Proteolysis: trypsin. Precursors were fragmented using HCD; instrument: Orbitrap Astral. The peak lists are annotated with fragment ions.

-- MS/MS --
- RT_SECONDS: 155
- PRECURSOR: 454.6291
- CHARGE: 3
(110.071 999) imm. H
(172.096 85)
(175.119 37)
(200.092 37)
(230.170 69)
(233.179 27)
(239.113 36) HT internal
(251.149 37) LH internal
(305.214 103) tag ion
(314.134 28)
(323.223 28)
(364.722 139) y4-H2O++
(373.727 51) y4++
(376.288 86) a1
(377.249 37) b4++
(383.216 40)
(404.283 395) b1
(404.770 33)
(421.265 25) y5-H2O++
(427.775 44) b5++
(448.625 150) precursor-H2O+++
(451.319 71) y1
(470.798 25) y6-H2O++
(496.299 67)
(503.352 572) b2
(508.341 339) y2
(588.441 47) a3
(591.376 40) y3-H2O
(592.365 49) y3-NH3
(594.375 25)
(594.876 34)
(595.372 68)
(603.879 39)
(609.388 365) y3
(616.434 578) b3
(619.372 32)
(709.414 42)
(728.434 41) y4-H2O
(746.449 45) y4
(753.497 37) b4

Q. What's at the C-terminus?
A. Lysine, i.e. K.

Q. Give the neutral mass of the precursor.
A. 1360.865 Da, which is the difference m/z − 1.00728 multiplied by 3.

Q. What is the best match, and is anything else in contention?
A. [TMTpro]-VVLHTGK[TMTpro]
Confidence in the match: secure